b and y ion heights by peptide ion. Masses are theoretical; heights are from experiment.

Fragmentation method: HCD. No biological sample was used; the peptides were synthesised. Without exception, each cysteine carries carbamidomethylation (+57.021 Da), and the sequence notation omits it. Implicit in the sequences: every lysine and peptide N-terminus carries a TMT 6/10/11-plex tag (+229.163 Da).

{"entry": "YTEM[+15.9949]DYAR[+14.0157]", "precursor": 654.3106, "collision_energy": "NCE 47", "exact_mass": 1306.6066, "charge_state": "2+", "ions": [[189.135,100,"y1"],[260.172,11,"y2"],[393.234,43,"b1"],[423.235,88,"y3"],[494.281,28,"b2"],[538.262,12,"y4"],[623.324,33,"b3"],[885.386,3,"b5"]]}

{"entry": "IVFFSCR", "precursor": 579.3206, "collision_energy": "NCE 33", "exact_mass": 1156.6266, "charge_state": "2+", "ions": [[175.119,62,"y1"],[335.150,9,"y2"],[343.254,62,"b1"],[442.323,45,"b2"],[569.250,10,"y4"],[589.391,68,"b3"],[716.318,48,"y5"],[736.460,47,"b4"],[815.387,100,"y6"],[823.492,42,"b5"],[983.522,20,"b6"]]}

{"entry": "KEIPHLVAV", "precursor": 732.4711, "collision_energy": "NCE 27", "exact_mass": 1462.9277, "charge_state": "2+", "ions": [[401.276,1,"y4"],[463.807,2,"b4^2+"],[532.337,42,"b5^2+"],[588.879,72,"b6^2+"],[635.388,8,"y6"],[638.413,100,"b7^2+"],[673.932,57,"b8^2+"],[716.471,4,"b2"],[748.472,1,"y7"],[829.555,11,"b3"],[1063.666,2,"b5"]]}

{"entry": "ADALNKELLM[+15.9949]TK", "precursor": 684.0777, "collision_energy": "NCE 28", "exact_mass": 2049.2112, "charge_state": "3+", "ions": [[416.234,50,"b2"],[600.853,50,"b7^2+"],[657.395,100,"b8^2+"],[713.937,50,"b9^2+"]]}

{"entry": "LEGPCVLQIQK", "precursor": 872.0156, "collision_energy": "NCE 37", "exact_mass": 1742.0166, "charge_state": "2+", "ions": [[343.254,68,"b1"],[376.276,74,"y1"],[472.297,100,"b2"],[504.334,73,"y2"],[529.318,39,"b3"],[617.418,52,"y3"],[626.371,4,"b4"],[745.477,41,"y4"],[786.402,44,"b5"],[885.470,54,"b6"],[957.629,12,"y6"],[998.554,44,"b7"],[1117.660,5,"y7"],[1126.613,52,"b8"],[1214.713,12,"y8"],[1239.697,17,"b9"],[1271.734,28,"y9"],[1367.755,9,"b10"],[1400.777,15,"y10"]]}

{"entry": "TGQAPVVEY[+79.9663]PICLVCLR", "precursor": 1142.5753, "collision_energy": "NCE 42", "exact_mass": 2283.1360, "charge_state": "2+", "ions": [[175.119,32,"y1"],[288.203,10,"y2"],[331.218,27,"b1"],[388.239,31,"b2"],[448.234,14,"y3"],[516.298,100,"b3"],[547.302,10,"y4"],[587.335,48,"b4"],[660.386,9,"y5"],[684.388,9,"b5"],[783.456,24,"b6"],[820.417,9,"y6"],[882.525,15,"b7"],[1011.567,15,"b8"],[1030.554,15,"y8"],[1254.597,6,"b9"],[1273.583,5,"y9"],[1501.694,4,"y11"],[1697.815,3,"y13"]]}

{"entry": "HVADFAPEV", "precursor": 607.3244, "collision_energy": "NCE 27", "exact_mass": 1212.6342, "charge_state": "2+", "ions": [[247.129,2,"y2"],[326.684,4,"b4^2+"],[344.182,90,"y3"],[367.229,2,"b1"],[400.219,11,"b5^2+"],[415.219,4,"y4"],[435.737,20,"b6^2+"],[466.298,3,"b2"],[484.264,6,"b7^2+"],[537.335,2,"b3"],[548.785,9,"b8^2+"],[652.362,10,"b4"],[799.430,18,"b5"],[870.467,100,"b6"]]}

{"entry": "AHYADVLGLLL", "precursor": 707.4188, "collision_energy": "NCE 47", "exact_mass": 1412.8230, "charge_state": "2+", "ions": [[245.186,3,"y2"],[301.207,11,"b1"],[394.200,100,"b5^2+"],[438.266,47,"b2"],[443.735,3,"b6^2+"],[601.330,7,"b3"],[672.367,5,"b4"],[787.394,24,"b5"],[886.462,3,"b6"]]}

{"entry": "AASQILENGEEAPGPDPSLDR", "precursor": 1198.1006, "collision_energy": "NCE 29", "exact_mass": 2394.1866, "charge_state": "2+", "ions": [[175.119,12,"y1"],[290.146,1,"y2"],[301.207,5,"b1"],[372.244,4,"b2"],[459.276,4,"b3"],[587.315,100,"y5"],[700.419,13,"b5"],[813.503,10,"b6"],[942.546,12,"b7"],[953.469,14,"y9"],[1024.506,8,"y10"],[1056.589,6,"b8"],[1113.610,2,"b9"],[1153.548,4,"y11"],[1242.653,7,"b10"],[1339.612,5,"y13"],[1371.695,13,"b11"],[1442.732,20,"b12"],[1453.655,5,"y14"],[1582.698,5,"y15"],[1596.807,2,"b14"],[1695.782,6,"y16"],[1808.866,25,"y17"]]}

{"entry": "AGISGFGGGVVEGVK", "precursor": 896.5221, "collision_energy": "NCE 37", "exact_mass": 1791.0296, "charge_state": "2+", "ions": [[301.207,41,"b1"],[358.229,66,"b2"],[376.276,100,"y1"],[471.313,63,"b3"],[475.344,18,"y2"],[532.366,93,"y3"],[558.345,39,"b4"],[615.366,34,"b5"],[661.408,49,"y4"],[760.477,39,"y5"],[762.435,30,"b6"],[819.456,22,"b7"],[859.545,8,"y6"],[876.478,16,"b8"],[916.567,13,"y7"],[933.499,43,"b9"],[973.588,14,"y8"],[1030.609,36,"y9"],[1032.568,47,"b10"],[1131.636,29,"b11"],[1177.678,10,"y10"],[1234.699,20,"y11"],[1260.679,30,"b12"],[1317.700,19,"b13"],[1321.731,32,"y12"],[1416.768,13,"b14"],[1434.815,8,"y13"],[1491.837,14,"y14"]]}

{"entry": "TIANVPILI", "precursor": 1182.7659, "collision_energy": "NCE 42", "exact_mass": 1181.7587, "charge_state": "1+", "ions": [[245.186,3,"y2"],[331.218,78,"b1"],[444.302,62,"b2"],[515.339,85,"b3"],[629.382,100,"b4"],[728.450,10,"b5"]]}

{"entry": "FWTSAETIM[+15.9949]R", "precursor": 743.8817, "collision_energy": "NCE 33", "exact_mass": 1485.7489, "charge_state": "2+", "ions": [[175.119,65,"y1"],[377.239,100,"b1"],[412.203,70,"y7^2+"],[536.286,16,"y4"],[563.318,35,"b2"],[664.366,30,"b3"],[736.366,35,"y6"],[751.398,22,"b4"],[822.435,27,"b5"],[924.445,8,"y8"],[951.477,38,"b6"],[1052.525,27,"b7"],[1110.525,14,"y9"],[1165.609,8,"b8"],[1312.645,5,"b9"]]}